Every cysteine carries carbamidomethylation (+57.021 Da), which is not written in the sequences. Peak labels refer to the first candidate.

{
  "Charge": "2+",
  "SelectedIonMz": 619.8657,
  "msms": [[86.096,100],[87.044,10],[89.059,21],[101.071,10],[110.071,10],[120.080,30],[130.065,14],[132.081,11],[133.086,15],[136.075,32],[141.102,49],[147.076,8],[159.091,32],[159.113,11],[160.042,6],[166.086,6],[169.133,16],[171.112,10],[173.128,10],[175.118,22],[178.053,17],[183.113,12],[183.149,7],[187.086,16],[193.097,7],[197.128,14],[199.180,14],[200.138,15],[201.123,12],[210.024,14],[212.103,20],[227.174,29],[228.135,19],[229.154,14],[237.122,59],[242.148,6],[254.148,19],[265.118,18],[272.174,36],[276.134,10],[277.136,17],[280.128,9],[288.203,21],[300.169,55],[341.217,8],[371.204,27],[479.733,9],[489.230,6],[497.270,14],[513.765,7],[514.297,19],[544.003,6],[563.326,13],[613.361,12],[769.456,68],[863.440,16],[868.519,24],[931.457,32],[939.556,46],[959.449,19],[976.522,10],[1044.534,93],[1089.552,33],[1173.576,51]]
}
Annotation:
86.096 → immonium L/I
159.091 → immonium W
175.118 → y1
228.135 → internal-AVG
272.174 → a2
288.203 → y2
300.169 → b2
371.204 → b3
497.270 → y4-NH3
514.297 → y4
563.326 → y10++
613.361 → y5
769.456 → y7
868.519 → y8
939.556 → y9
Suggested sequence: LWAVGVVPELR
Confidence in the match: near certain, 99%
Modifications: none; Elemental formula: C59H95N15O14; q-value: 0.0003; Protein match: WD repeat-containing protein 90 (Wdr90, Q6ZPG2); Observed mass: 1237.717 Da; Order not fixed by the main ion series: G5-V6, P8-E9

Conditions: Organism: Mus musculus. Conditions of this sample: strain: C57BL/6J; material: testis; time: 8 weeks of age; extract: calmodulin immunoprecipitation eluate. Enzymatic digestion was performed using trypsin. For these measurements the instrument was Q Exactive HF. Fragment peaks have been charge-reduced to 1+ wherever their charge could be determined.